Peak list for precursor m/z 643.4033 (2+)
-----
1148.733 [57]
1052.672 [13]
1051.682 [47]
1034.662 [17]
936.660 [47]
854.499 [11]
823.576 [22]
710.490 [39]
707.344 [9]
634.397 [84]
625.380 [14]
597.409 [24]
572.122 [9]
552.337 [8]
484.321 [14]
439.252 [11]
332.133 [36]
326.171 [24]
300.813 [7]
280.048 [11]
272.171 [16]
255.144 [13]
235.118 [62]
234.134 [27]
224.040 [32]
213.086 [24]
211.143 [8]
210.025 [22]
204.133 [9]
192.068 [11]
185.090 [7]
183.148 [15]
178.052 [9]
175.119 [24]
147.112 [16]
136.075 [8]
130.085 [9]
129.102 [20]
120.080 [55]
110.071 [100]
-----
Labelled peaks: 110.071 Imm-H, 175.119 y1, 185.090 internal PD-CO, 213.086 internal PD, 235.118 b2, 255.144 y2-NH3, 272.171 y2, 326.171 internal PDL, 332.133 b3-H2O, 439.252 internal PDLL, 484.321 y4, 552.337 internal PDLLL, 597.409 y5, 634.397 parent-H2O 2+, 710.490 y6, 823.576 y7, 936.660 y8, 1034.662 y9-NH3, 1051.682 y9, 1148.733 y10
Suggested sequence: HPDLLLILVPR
How sure: 0.99
Modified residues: none
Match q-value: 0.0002
Residues whose order the peaks leave open: L8-V9

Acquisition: For digestion, trypsin was used. These spectra were measured on Q Exactive HF.